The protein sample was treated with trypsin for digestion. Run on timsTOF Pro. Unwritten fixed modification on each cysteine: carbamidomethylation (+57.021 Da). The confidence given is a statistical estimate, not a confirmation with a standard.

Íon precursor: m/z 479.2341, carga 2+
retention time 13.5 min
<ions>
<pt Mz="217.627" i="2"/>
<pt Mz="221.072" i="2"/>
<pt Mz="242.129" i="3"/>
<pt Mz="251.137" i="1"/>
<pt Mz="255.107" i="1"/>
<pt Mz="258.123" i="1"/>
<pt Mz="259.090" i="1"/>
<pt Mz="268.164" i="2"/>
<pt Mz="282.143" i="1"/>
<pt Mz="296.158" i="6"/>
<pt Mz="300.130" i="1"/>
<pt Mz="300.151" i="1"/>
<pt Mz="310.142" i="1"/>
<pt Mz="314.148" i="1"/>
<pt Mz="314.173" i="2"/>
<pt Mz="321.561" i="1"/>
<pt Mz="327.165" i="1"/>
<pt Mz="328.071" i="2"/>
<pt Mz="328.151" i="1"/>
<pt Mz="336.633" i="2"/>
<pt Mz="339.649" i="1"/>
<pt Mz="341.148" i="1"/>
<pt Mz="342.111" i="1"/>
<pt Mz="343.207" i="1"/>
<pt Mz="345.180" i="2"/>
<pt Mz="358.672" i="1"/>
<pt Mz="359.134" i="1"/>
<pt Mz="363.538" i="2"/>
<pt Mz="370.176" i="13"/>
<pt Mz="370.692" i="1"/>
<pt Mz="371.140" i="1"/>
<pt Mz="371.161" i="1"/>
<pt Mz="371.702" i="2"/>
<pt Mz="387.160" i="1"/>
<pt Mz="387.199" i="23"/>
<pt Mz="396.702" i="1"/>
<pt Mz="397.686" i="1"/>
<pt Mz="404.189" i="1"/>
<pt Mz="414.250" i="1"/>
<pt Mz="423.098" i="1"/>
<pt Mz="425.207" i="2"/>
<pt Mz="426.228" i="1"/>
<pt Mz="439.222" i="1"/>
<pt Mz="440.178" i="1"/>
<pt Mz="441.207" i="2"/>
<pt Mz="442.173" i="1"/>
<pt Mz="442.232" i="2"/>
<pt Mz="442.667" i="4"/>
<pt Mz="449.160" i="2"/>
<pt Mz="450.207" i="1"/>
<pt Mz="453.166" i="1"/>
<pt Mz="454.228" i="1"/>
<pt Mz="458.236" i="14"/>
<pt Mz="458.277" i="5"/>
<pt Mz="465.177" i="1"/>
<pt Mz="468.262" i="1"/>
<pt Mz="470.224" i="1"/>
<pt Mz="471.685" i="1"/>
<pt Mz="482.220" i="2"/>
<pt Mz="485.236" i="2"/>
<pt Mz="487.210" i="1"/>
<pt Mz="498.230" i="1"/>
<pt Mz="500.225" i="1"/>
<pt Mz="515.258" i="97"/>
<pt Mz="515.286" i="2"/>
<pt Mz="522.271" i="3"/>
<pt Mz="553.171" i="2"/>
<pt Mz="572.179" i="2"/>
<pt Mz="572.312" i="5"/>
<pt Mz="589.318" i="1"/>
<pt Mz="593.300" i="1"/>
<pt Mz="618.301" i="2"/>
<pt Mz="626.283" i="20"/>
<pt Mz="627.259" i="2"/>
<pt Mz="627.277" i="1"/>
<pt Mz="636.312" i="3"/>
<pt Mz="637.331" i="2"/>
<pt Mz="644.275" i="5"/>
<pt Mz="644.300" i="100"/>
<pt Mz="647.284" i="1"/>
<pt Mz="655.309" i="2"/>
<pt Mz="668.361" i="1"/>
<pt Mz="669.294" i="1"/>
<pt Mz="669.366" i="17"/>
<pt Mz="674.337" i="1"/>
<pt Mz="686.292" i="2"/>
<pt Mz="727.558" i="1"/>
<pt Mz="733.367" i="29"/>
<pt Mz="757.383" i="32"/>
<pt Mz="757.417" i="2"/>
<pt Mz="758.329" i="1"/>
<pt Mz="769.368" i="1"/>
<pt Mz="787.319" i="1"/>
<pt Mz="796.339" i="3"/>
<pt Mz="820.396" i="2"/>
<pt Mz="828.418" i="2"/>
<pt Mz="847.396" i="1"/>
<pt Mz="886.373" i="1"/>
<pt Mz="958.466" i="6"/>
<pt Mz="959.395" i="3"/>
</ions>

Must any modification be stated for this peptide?
Nope.

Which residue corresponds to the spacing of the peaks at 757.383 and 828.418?
Gap 71.035: alanine (A), residue mass 71.037.

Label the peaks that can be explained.
- y(3), 387.199
- y(4), 458.236
- y(5), 515.258
- y(6), 644.300
- y(7), 757.383
- y(8), 828.418
- b(3), 314.173
- y(3)-NH3, 370.176
- y(4)-NH3, 441.207
- y(5)-NH3, 498.230
- y(6)-NH3, 627.277
- b(3)-H2O, 296.158
- b(4)-H2O, 425.207
- b(5)-H2O, 482.220
- internal-GAPD, 341.148

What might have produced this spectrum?
EAIEGAPDR
Assignment confidence: 0.99

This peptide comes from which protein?
histidine kinase (cenK, A0A0H3C509), residues 386 to 394.